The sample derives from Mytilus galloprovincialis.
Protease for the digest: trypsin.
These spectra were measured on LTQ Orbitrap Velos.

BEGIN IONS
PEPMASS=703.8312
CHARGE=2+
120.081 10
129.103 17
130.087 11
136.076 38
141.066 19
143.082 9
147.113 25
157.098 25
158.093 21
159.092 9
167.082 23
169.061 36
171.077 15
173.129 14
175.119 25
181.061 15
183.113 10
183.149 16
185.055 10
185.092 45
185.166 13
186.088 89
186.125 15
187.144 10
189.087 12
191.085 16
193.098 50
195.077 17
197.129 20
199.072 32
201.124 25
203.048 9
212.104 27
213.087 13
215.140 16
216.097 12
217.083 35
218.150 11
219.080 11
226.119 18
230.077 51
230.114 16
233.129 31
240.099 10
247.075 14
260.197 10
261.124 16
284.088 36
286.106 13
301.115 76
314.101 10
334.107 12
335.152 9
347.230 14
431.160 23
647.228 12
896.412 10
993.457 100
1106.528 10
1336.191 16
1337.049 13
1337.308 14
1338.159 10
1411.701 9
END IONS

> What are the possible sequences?
#1 ANDLPSMDTDSLK - firm

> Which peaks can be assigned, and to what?
| m/z | ion |
|---|---|
| 129.103 | y1-H2O |
| 130.087 | y1-NH3 |
| 147.113 | y1 |
| 158.093 | a2 |
| 169.061 | b2-NH3 |
| 186.088 | b2 |
| 260.197 | y2 |
| 284.088 | b3-NH3 |
| 301.115 | b3 |
| 334.107 | int SMD |
| 347.230 | y3 |
| 431.160 | int PSMD |
| 896.412 | y8 |
| 993.457 | y9 |